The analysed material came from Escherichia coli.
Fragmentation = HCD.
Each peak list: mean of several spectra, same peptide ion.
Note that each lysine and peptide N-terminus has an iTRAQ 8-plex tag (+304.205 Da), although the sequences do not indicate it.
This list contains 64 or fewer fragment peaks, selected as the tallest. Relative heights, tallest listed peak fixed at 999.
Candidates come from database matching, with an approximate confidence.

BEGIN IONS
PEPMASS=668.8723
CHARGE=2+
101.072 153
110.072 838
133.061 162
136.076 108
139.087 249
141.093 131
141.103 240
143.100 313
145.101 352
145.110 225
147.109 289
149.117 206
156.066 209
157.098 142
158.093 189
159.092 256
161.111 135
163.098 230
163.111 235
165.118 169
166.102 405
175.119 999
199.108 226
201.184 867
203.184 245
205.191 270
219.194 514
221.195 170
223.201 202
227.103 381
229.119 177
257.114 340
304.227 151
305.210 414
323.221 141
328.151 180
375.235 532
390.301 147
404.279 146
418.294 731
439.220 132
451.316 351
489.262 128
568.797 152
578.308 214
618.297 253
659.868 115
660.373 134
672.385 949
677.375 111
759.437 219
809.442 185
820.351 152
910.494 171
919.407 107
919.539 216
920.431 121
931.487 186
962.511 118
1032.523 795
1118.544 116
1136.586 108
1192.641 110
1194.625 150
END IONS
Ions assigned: 175.119 -> y1 +R | 375.235 -> y3 +LS | 660.373 -> y6 +IGD | 759.437 -> y7 +V | 931.487 -> y9 +GD | 578.308 -> b3 +TGD | 677.375 -> b4 +V | 962.511 -> b7 +IGD | 158.093 -> y1-NH3 | 659.868 -> precursor-H2O(2+) | 305.210 -> tag ion
What it could be:
#1 TGDVIGDLSR	firm
Modifications: only the fixed ones
Molecular formula: C49[13C]7H97N16[15N]O20
Explained intensity: 19%